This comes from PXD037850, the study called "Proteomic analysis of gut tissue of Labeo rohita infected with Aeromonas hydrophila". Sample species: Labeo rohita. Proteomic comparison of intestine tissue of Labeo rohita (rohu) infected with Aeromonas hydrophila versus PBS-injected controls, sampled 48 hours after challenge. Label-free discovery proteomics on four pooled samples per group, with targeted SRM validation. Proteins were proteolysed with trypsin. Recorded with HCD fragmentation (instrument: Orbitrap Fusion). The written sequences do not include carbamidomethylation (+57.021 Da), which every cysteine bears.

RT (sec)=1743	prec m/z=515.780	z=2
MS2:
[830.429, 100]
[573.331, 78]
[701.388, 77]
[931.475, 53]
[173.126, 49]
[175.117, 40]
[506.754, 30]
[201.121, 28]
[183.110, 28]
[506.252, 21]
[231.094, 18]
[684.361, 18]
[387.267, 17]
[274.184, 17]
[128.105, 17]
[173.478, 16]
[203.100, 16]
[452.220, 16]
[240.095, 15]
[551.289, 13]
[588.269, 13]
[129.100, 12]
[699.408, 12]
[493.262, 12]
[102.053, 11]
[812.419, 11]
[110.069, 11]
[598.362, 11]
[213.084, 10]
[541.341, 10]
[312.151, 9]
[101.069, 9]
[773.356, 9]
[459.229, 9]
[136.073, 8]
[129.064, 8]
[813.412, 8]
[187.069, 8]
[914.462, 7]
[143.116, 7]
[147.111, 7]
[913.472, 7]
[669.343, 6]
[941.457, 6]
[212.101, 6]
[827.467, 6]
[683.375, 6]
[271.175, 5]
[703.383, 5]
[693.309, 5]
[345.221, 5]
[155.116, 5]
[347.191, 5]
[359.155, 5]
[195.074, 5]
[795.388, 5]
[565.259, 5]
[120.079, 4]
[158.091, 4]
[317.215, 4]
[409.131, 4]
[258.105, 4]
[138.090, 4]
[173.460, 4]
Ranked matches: {"VTEQGEIVR": "99%"}
PTMs: none
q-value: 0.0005
Precursor neutral mass: 1029.545 Da
Stretches of unproven order: G5-E6
Peak identities:
175.117: y1
274.184: y2
387.267: y3
573.331: y5
701.388: y6
830.429: y7
931.475: y8
201.121: b2
158.091: y1-NH3
683.375: y6-H2O
684.361: y6-NH3
812.419: y7-H2O
913.472: y8-H2O
183.110: b2-H2O
312.151: b3-H2O
173.126: a2
187.069: int GE
203.100: int TE-CO
213.084: int TE-H2O
231.094: int TE
240.095: int EQ-H2O
258.105: int EQ
359.155: int TEQ
101.069: Imm-Q
102.053: Imm-E
Likely interfering peptide: RGSTGEQGATGPVGLR (3+), giving y3 345.221, b5 459.229, y5 541.341, b6 588.269, y6 598.362, y7 699.408, y9 827.467